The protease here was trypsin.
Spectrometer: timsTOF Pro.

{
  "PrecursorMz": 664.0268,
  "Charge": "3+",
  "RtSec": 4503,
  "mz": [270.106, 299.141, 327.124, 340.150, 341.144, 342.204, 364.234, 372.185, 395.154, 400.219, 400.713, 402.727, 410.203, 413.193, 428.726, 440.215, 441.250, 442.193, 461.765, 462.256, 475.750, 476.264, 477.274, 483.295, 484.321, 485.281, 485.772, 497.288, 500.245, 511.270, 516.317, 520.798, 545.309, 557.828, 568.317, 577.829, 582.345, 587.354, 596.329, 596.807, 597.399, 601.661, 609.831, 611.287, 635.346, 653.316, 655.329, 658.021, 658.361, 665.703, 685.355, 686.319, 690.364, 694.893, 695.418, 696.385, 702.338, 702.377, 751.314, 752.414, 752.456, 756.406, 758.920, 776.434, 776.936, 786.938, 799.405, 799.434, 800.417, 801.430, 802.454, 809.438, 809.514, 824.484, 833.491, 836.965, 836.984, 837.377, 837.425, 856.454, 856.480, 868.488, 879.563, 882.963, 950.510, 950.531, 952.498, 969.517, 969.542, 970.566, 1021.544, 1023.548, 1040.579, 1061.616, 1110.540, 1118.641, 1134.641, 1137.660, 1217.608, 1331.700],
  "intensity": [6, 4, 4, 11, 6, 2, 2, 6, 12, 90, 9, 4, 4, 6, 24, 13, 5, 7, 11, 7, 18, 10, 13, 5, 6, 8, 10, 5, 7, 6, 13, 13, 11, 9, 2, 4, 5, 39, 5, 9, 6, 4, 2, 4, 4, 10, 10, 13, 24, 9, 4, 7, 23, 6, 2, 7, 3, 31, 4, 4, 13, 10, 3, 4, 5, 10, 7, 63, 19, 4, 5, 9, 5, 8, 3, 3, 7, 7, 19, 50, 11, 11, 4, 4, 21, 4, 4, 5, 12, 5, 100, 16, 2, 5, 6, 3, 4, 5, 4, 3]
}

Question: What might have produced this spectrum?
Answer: (pyro)-QSGAIIHFIALGPDAAQAVK
Chance of being right: 0.99

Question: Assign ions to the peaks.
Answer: 327.124 is b4 | 341.144 is int(GPDA) | 364.234 is int(IIH) | 400.219 is y8++ | 428.726 is y9++ | 440.215 is b5 | 475.750 is b9++ | 476.264 is y10-H2O++ | 485.281 is y10++ | 511.270 is b10++ | 516.317 is y5 | 520.798 is y11++ | 568.317 is y12-H2O++ | 587.354 is y6 | 596.329 is b12++ | 658.021 is prec-H2O+++ | 658.361 is prec-NH3+++ | 685.355 is y7-NH3 | 690.364 is b7 | 702.377 is y7 | 799.434 is y8 | 837.425 is b8 | 856.454 is y9 | 950.510 is b9 | 952.498 is y10-NH3 | 969.542 is y10 | 1021.544 is b10 | 1023.548 is y11-NH3 | 1040.579 is y11 | 1134.641 is b11

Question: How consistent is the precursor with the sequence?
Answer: The error is -4.9 ppm, given a calculated m/z of 664.0301.

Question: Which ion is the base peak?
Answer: m/z 1021.544, ion b10, the first 10 residues (QSGAIIHFIA), charge 1+.

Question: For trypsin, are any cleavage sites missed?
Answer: No missed cleavages.